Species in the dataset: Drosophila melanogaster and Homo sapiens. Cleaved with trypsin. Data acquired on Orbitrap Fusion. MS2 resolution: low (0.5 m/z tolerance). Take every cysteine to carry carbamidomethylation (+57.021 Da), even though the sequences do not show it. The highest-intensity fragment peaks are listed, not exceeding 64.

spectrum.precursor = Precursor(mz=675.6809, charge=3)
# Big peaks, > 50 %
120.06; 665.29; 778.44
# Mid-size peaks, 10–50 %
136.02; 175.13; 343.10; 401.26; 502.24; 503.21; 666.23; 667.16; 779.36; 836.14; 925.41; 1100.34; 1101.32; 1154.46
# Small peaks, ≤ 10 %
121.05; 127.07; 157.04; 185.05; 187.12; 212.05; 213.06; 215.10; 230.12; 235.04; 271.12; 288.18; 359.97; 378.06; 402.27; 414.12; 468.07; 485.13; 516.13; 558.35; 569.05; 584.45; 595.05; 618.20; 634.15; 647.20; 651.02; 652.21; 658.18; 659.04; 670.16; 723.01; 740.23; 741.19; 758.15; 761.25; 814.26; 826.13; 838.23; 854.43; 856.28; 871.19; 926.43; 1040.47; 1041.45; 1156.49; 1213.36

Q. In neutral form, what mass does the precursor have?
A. 2024.021 Da, from (m/z − 1.00728) × 3.

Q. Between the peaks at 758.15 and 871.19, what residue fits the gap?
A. With a residue mass of 113.08, leucine or isoleucine (L/I) matches the gap of 113.04.

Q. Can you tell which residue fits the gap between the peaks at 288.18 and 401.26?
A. The distance between the peaks is 113.08, which fits the residue mass of leucine or isoleucine (L/I), 113.08.

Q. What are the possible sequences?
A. GPDNTTTALNDFLYTLLR
ID confidence: 0.99

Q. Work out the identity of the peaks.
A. {"y5": 665.29, "F immonium": 120.06, "y6": 778.44, "y4": 502.24, "y5 iso1": 666.23, "y6 iso1": 779.36, "b11": 1100.34, "Y immonium": 136.02, "y3": 401.26, "y4 iso1": 503.21, "y7": 925.41, "y1": 175.13, "y9": 1154.46, "b11 iso1": 1101.32, "y2": 288.18, "b8": 758.15, "b5": 485.13, "y5-H2O": 647.20, "b5-NH3": 468.07, "y8": 1040.47, "b8-NH3": 741.19, "b9": 871.19, "y2-NH3": 271.12, "y1-H2O": 157.04, "b8-H2O": 740.23, "y7 iso1": 926.43, "a2": 127.07}

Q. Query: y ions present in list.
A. y1, y2, y3, y4, y5, y6, y7, y8 and y9.

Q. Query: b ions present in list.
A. b5, b8, b9 and b11.

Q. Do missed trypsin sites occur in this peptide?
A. Zero missed sites.

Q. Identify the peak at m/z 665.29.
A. Peak m/z 665.29 -> y5: the last 5 residues (YTLLR), charge 1+.